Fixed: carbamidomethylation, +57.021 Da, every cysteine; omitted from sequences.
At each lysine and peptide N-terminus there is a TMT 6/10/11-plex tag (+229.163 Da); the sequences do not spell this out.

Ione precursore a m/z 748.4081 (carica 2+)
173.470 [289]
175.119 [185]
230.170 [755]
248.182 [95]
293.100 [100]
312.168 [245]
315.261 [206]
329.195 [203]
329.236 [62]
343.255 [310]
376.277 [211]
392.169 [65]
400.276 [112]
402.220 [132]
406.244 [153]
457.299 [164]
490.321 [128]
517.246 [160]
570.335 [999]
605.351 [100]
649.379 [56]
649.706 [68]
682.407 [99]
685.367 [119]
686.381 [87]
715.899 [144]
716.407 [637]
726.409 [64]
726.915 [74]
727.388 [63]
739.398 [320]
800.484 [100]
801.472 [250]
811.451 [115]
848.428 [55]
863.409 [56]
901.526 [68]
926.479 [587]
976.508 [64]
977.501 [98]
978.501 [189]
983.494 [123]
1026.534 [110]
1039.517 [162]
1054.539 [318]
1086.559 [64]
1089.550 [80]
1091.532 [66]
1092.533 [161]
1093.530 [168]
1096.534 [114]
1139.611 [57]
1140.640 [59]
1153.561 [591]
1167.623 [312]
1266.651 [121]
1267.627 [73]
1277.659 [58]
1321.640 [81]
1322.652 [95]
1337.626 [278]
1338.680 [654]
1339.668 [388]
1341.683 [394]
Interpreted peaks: 175.119 y1 | 230.170 whole tag | 312.168 y3-NH3 | 315.261 a1 | 329.195 y3 | 343.255 b1 | 400.276 b2 | 457.299 b3 | 570.335 y6 | 682.407 b6 | 685.367 y7 | 739.398 prec-H2O^2+ | 811.451 b7 | 926.479 b8 | 983.494 b9 | 1039.517 y11 | 1054.539 b10 | 1096.534 y12 | 1153.561 y13 | 1167.623 b11
Top hit: LGGPGAEDGALPGR - 99%
Theoretical neutral mass: 1494.7993 Da
Error: +1.5 ppm
Backbone bonds with an ion: 10 of 13
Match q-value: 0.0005
Protein match: Protein kinase domain-containing protein (CHLRE_06g274550v5, A0A2K3DNJ6)
Residues: 502-515
Protein's organism: Chlamydomonas reinhardtii
Stretches of unproven order: P4-A6, P12-G13

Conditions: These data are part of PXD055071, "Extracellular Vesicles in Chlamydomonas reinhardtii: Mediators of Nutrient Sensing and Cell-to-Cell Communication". Origin (species): Chlamydomonas reinhardtii. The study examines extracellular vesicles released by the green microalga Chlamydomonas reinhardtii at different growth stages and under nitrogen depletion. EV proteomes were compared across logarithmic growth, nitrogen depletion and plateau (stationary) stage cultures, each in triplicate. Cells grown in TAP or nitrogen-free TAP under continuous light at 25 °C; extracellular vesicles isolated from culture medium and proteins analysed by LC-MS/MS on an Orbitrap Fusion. Recorded for this sample: material: extracellular vesicles from culture medium. Proteins were cut into peptides with trypsin. Instrument: Orbitrap Fusion, HCD.